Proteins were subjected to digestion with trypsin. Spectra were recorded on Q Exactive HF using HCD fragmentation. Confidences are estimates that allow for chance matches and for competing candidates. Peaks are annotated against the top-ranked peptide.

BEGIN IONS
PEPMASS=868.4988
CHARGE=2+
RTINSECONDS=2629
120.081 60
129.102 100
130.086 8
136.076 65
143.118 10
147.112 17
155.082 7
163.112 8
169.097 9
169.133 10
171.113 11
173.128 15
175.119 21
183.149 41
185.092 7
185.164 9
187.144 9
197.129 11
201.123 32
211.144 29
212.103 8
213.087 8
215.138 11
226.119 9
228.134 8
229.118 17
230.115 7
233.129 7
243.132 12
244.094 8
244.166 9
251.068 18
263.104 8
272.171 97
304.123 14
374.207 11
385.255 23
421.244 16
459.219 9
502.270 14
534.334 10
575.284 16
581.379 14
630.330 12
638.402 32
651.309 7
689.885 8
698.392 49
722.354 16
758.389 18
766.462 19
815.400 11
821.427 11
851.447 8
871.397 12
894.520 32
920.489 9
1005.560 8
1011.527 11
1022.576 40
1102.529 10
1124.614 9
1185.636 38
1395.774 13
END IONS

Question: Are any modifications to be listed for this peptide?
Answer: None.

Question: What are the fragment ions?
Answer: Imm-Y (136.08), internal-GP (155.08), internal-VP-CO (169.13), y1 (175.12), internal-PL-CO (183.15), internal-VP (197.13), internal-PL (211.14), y2 (272.17), internal-PLY (374.21), y3 (385.26), b4-NH3 (421.24), internal-PLYQ (502.27), b5-NH3 (534.33), y5 (581.38), internal-PLYQQ (630.33), y6 (638.40), y12-NH3(2+) (689.89), y12(2+) (698.39), internal-PLYQQQ (758.39), y7 (766.46), y8 (894.52), y9-NH3 (1005.56), y9 (1022.58), y10 (1185.64), y12 (1395.77)

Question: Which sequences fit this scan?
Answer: QLVPLYQQQGPVIPR 99%

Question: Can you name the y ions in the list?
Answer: y1, y2, y3, y5, y6, y7, y8, y9, y10 and y12.